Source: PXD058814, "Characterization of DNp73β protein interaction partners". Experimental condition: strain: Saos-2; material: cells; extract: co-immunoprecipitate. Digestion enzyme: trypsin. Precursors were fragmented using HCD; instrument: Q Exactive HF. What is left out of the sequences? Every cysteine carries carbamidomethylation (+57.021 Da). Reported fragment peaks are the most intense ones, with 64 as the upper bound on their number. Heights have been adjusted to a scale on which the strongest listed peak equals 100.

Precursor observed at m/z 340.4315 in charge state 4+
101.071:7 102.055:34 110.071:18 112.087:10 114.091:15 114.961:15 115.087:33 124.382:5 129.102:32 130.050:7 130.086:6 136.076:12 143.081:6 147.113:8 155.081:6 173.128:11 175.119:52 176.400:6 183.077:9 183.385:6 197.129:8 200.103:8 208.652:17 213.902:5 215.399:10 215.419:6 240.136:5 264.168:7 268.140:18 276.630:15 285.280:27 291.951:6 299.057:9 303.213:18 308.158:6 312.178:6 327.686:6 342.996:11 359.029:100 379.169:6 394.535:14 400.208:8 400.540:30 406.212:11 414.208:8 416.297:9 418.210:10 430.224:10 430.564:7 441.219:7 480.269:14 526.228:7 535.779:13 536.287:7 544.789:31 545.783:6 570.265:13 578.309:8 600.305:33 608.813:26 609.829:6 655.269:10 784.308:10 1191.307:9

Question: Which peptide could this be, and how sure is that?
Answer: AAQEREEELKR (firm)

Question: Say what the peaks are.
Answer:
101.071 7 imm Q
102.055 34 imm E
110.071 18 n/a
112.087 10 imm R-NH3
114.091 15 n/a
114.961 15 n/a
115.087 33 a2
124.382 5 n/a
129.102 32 n/a
130.050 7 n/a
130.086 6 n/a
136.076 12 n/a
143.081 6 b2
147.113 8 n/a
155.081 6 n/a
173.128 11 n/a
175.119 52 y1
176.400 6 n/a
183.077 9 n/a
183.385 6 n/a
197.129 8 n/a
200.103 8 n/a
208.652 17 y3²⁺
213.902 5 n/a
215.399 10 n/a
215.419 6 n/a
240.136 5 n/a
264.168 7 y4-H2O²⁺
268.140 18 n/a
276.630 15 n/a
285.280 27 n/a
291.951 6 n/a
299.057 9 n/a
303.213 18 y2
308.158 6 n/a
312.178 6 n/a
327.686 6 n/a
342.996 11 n/a
359.029 100 n/a
379.169 6 n/a
394.535 14 n/a
400.208 8 n/a
400.540 30 n/a
406.212 11 y9³⁺
414.208 8 internal QER
416.297 9 y3
418.210 10 n/a
430.224 10 n/a
430.564 7 n/a
441.219 7 n/a
480.269 14 y7²⁺
526.228 7 n/a
535.779 13 y8-H2O²⁺
536.287 7 n/a
544.789 31 y8²⁺
545.783 6 n/a
570.265 13 n/a
578.309 8 n/a
600.305 33 y9-NH3²⁺
608.813 26 y9²⁺
609.829 6 n/a
655.269 10 n/a
784.308 10 n/a
1191.307 9 n/a

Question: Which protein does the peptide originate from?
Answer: PALM2-AKAP2 fusion protein (PALM2AKAP2, Q9Y2D5), residues 959 to 969.

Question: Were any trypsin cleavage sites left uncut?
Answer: 2 altogether: after R5 and K10.

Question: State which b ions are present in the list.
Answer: b2.

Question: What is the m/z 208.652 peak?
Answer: You are looking at y3²⁺ at m/z 208.652, which corresponds to the last 3 residues (LKR), charge 2+.